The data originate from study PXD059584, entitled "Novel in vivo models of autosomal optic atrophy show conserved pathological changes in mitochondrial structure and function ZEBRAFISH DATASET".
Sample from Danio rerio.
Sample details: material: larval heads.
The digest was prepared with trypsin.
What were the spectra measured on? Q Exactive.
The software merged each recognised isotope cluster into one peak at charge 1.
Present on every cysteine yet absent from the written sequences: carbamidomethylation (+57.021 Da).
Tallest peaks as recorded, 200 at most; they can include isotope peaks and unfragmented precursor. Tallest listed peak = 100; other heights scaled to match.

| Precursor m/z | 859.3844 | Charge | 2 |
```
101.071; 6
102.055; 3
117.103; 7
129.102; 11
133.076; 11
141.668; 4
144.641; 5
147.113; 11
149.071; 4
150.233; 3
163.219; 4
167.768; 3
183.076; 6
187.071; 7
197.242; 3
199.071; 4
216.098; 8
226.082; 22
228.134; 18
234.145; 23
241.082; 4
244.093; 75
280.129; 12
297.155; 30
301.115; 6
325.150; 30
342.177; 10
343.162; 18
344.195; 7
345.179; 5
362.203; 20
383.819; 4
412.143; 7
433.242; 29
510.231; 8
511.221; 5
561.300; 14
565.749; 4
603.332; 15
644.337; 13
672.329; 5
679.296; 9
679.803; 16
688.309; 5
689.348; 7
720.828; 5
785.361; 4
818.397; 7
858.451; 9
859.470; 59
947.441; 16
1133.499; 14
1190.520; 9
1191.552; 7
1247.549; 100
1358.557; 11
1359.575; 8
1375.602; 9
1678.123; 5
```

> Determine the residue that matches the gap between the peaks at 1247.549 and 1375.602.
The match is glutamine (Q): gap 128.053, residue mass 128.059.

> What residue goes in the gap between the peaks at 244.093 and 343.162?
The match is valine (V): gap 99.069, residue mass 99.068.

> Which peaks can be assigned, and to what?
mz,ion
147.113,y1 +K
234.145,y2 +S
362.203,y3 +Q
433.242,y4 +A
561.300,y5 +Q
689.348,y6 +Q
818.397,y7 +E
947.441,y8 +E
1133.499,y10 +GE
1190.520,y11 +G
1247.549,y12 +G
1375.602,y13 +Q
688.309,y13(2+)
244.093,b2 +EN
343.162,b3 +V
129.102,y1-H2O
344.195,y3-H2O
345.179,y3-NH3
672.329,y6-NH3
679.296,y13-H2O(2+)
679.803,y13-NH3(2+)
226.082,b2-H2O
325.150,b3-H2O
510.231,b5-H2O
511.221,b5-NH3
102.055,a1
216.098,a2
187.071,GE internal
228.134,VQ internal
301.115,GGGE internal
342.177,NVQ internal
101.071,imm(Q)

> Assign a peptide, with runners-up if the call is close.
ENVQGGGEEEQQAQSK - very strong

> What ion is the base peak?
The peak at m/z 1247.549 comes from y12, that is, the last 12 residues (GGGEEEQQAQSK), charge 1+.

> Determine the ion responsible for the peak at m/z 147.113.
m/z 147.113 represents y1, namely the last residue (K), charge 1+.

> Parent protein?
Aspartate--tRNA ligase, cytoplasmic (dars1, A0AUR8), residues 4 to 19.